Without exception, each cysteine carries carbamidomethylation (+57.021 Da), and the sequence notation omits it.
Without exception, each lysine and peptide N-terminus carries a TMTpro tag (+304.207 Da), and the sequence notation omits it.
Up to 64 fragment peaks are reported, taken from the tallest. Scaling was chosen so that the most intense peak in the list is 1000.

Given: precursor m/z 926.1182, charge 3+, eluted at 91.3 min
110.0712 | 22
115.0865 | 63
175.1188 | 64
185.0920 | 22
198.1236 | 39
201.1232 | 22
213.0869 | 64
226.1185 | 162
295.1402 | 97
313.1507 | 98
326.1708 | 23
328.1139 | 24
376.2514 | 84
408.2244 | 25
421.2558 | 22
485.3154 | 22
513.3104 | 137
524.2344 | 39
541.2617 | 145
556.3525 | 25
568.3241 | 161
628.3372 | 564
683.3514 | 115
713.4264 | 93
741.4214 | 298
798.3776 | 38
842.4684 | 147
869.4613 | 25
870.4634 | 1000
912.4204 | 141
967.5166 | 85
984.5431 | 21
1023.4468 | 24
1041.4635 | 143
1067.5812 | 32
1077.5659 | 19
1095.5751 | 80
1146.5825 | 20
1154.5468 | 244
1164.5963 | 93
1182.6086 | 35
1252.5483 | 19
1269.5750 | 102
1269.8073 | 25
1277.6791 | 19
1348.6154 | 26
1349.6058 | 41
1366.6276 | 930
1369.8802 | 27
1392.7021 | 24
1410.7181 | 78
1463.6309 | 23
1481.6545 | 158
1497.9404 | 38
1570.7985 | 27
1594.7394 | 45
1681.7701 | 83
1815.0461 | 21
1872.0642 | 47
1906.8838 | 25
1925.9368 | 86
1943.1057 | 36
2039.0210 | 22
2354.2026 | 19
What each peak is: y1 +R 175.1188, y3 +FV 421.2558, y4 +F 568.3241, y5 +D 683.3514, y6 +D 798.3776, y7 +N 912.4204, y8 +E 1041.4635, y9 +L 1154.5468, y10 +D 1269.5750, y11 +P 1366.6276, y12 +D 1481.6545, y13 +L 1594.7394, y14 +S 1681.7701, y16 +PQ 1906.8838, b1 +A 376.2514, b2 +H 513.3104, b3 +D 628.3372, b4 +L 741.4214, b5 +E 870.4634, b6 +P 967.5166, b7 +Q 1095.5751, b8 +S 1182.6086, b10 +LD 1410.7181, y8-H2O 1023.4468, y10-NH3 1252.5483, y11-H2O 1348.6154, y11-NH3 1349.6058, y12-H2O 1463.6309, b7-H2O 1077.5659, b8-H2O 1164.5963, b9-H2O 1277.6791, b10-H2O 1392.7021, a2 485.3154, a4 713.4264, a5 842.4684, a7 1067.5812, internal-DP-CO 185.0920, internal-PQ-CO 198.1236, internal-SL 201.1232, internal-DP 213.0869, internal-PQ 226.1185, internal-PQS-H2O 295.1402, internal-PQS 313.1507, internal-LDP 326.1708, internal-DPD 328.1139, internal-PQSLD 541.2617, Imm-H 110.0712
Assignment: AHDLEPQSLDPDLENDDFFVR
Est. probability: 99%
Modifications: only the fixed ones
Molecular formula: C116[13C]7H183N29[15N]2O42
Calculated mass: 2775.3312 Da
Intensity explained: 91%
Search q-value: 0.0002
Order not shown by the fragments: F19-V20

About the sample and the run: The sample is from Rattus norvegicus. Experimental condition: material: hippocampus; time: young adult (8 weeks old at start); tmt mix: ethanol gavage and water gavage rats; fraction: 7. enzyme=trypsin. Instrument of acquisition: Q Exactive HF.